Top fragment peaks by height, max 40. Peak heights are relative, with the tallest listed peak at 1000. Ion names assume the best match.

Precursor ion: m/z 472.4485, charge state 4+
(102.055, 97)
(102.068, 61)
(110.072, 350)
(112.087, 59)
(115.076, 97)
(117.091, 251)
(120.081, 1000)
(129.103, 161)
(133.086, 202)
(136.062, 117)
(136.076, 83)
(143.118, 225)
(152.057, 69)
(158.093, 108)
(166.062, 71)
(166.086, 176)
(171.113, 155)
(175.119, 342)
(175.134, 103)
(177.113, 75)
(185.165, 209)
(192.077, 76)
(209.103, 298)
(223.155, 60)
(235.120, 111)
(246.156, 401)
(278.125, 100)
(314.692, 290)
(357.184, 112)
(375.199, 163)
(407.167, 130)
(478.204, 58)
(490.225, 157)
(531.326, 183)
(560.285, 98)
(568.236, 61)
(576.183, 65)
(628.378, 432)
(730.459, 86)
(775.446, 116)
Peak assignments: 175.119 (y1) | 246.156 (y2) | 375.199 (y3) | 490.225 (y4) | 209.103 (b2) | 576.183 (b5) | 568.236 (b10²⁺) | 158.093 (y1-NH3) | 357.184 (y3-H2O) | 278.125 (b3-H3PO4) | 407.167 (b4-H3PO4) | 478.204 (b5-H3PO4) | 235.120 (internal PH) | 560.285 (internal PPHID) | 102.055 (imm E) | 110.072 (imm H) | 112.087 (imm R-NH3) | 120.081 (imm F)
First choice: AHS[Phospho]EAPPHIDFDDEAR
Reliability: 99%
Also possible: none
PTMs: phosphorylation on S3 | Molecular formula: C77H112N23O31P | Calculated monoisotopic mass: 1885.7632 Da | Mass error: +0.9 ppm | Cleavages seen: 7 of 15 | Taxon: Neurospora crassa | Precursor neutral mass: 1885.765 Da | Order taken from the database: A1-H2, S3-A5, P6-D10, F11-D12

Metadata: The origin of the sample is Neurospora crassa. The proteins were cleaved with trypsin. Which instrument? Q Exactive.